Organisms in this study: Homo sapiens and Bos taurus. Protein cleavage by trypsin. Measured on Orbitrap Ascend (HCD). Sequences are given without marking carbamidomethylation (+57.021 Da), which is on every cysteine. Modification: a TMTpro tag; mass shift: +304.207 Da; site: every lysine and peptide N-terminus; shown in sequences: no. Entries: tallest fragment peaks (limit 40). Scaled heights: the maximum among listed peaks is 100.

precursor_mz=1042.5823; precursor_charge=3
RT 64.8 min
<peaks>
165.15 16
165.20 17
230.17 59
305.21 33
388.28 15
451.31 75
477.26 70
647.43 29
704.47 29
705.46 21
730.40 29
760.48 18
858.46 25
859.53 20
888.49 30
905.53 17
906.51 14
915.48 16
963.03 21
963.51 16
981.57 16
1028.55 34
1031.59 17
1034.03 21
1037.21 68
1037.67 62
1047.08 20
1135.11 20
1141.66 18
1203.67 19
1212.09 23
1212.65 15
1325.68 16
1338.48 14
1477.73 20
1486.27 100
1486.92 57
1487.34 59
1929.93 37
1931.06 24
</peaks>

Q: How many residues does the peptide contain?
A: Residues: 21.

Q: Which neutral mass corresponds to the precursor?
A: Evaluating 3 × (m/z − 1.00728) gives 3124.725 Da.

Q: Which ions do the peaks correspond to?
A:
m/z 451.31: y1 +K
m/z 647.43: y3 +PV
m/z 704.47: y4 +G
m/z 905.53: y6 +SN
m/z 477.26: b2 +GD
m/z 730.40: b5 +GPV
m/z 858.46: b6 +Q
m/z 915.48: b7 +G
m/z 1028.55: b8 +I
m/z 1141.66: b9 +I
m/z 888.49: y6-NH3
m/z 305.21: tag ion

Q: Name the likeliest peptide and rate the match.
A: GDGPVQGIINFEQKESNGPVK
Estimated probability: 99%

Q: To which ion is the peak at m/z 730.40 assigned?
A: The ion observed at m/z 730.40 is b5. It represents the first 5 residues (GDGPV), charge 1+.

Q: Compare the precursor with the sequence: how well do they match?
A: From the calculated m/z, 1042.5852, an error of -2.8 ppm follows.

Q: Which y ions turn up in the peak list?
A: y1, y3, y4 and y6.

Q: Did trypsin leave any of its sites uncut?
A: 1, after K14.